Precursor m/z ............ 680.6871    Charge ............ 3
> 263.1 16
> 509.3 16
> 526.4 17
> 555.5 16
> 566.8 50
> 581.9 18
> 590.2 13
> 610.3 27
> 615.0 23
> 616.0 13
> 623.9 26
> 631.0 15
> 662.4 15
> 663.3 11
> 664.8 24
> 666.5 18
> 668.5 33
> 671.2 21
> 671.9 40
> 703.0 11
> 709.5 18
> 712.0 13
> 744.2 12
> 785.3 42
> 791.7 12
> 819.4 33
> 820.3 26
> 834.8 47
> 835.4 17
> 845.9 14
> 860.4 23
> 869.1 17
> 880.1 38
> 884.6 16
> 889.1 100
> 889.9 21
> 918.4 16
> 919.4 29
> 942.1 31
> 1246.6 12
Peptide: (+229.16)-IIVIM(+15.99)DSYDNDLVER
Confidence: fairly confident, 90%
Competing matches: n/a
Modified residues: a TMT 6/10/11-plex tag on the N-terminus and oxidation on M5 | Molecular formula: C86[13C]4H147N20[15N]O30S | Matched intensity: 16% | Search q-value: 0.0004 | Taxon: Rattus norvegicus
Assigned peaks:
> 263.1 16 "?"
> 509.3 16 "b7(2+)"
> 526.4 17 "?"
> 555.5 16 "b3"
> 566.8 50 "?"
> 581.9 18 "b8-18(2+)"
> 590.2 13 "?"
> 610.3 27 "?"
> 615.0 23 "?"
> 616.0 13 "?"
> 623.9 26 "?"
> 631.0 15 "?"
> 662.4 15 "?"
> 663.3 11 "?"
> 664.8 24 "?"
> 666.5 18 "?"
> 668.5 33 "b4"
> 671.2 21 "?"
> 671.9 40 "?"
> 703.0 11 "?"
> 709.5 18 "?"
> 712.0 13 "?"
> 744.2 12 "?"
> 785.3 42 "?"
> 791.7 12 "?"
> 819.4 33 "b12(2+)"
> 820.3 26 "?"
> 834.8 47 "?"
> 835.4 17 "?"
> 845.9 14 "?"
> 860.4 23 "y7"
> 869.1 17 "b13(2+)"
> 880.1 38 "?"
> 884.6 16 "?"
> 889.1 100 "?"
> 889.9 21 "?"
> 918.4 16 "?"
> 919.4 29 "?"
> 942.1 31 "?"
> 1246.6 12 "?"

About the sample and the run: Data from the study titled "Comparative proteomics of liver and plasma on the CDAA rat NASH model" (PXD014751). The sample is from Rattus norvegicus. Experimental condition: strain: Han Wistar (RjHan:WI); time: 12 weeks on diet; diet: CDAA and CSAA animals mixed in one TMT plex. Protease: trypsin. The instrument was Orbitrap Fusion Lumos, and the fragmentation method was CID. The fragment scans are low resolution (about ±0.5 m/z).